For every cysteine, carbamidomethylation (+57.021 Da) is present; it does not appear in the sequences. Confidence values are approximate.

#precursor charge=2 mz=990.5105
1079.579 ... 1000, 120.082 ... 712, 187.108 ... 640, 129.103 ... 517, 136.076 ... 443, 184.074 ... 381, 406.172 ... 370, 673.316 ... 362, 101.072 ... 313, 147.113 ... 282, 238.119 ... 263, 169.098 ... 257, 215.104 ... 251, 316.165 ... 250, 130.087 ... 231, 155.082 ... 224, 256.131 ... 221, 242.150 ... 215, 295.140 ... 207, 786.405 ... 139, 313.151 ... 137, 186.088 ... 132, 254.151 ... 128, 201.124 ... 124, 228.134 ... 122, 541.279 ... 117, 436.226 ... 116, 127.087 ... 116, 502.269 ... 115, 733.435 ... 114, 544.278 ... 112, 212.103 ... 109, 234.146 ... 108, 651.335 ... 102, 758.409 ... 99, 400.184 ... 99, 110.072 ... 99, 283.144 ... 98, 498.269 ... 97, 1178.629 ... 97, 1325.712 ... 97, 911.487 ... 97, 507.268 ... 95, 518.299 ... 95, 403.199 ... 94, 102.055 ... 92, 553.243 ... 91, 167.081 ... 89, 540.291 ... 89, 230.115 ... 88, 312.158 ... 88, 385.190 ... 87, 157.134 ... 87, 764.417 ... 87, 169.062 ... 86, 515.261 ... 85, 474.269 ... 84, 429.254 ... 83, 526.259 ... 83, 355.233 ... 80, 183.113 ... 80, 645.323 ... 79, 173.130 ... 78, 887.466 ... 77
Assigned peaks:
101.072 imm. Q
102.055 imm. E
120.082 imm. F
129.103 y1-H2O+
130.087 y1-NH3+
147.113 y1+
187.108 a2+
212.103 GPG internal
215.104 b2+
238.119 PGT-H2O internal
256.131 PGT internal
313.151 GPGT internal
316.165 PAF internal
400.184 b4+
403.199 PGTF internal
502.269 PGTFV internal
518.299 y4-H2O+
540.291 y9++
544.278 PAFLD internal
651.335 y5+
673.316 PAFLDE internal
764.417 y6+
911.487 y7+
1079.579 y9+
1325.712 y11+
Best hit: DVQGPGTFVPAFLDELFK
Estimated confidence: secure
Other candidates: none
Mods: none; Elemental formula: C94H138N20O27; Calculated mass: 1979.0040 Da; Share of listed intensity explained: 55%; Bond coverage: 8 of 17; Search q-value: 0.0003; Protein: Thiamine-phosphate pyrophosphorylase (NCU11173, A7UVT5); Residues: 484-501; Taxon: Neurospora crassa; Neutral mass: 1979.006 Da; Residues whose order the peaks leave open: D1-V2, Q3-G4, P5-T7, F8-V9, P10-A11, D14-F17

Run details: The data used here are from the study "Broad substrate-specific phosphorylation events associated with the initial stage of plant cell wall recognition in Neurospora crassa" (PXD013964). Organism of origin: Neurospora crassa. Sample conditions: strain: FGSC 2489; genotype: wild type; medium: Vogel's salts, pre-grown on 2% sucrose; treatment: cellobiose; dose: 0.5%; time: 2 minute. Proteolysis was carried out with trypsin. Which instrument? Q Exactive.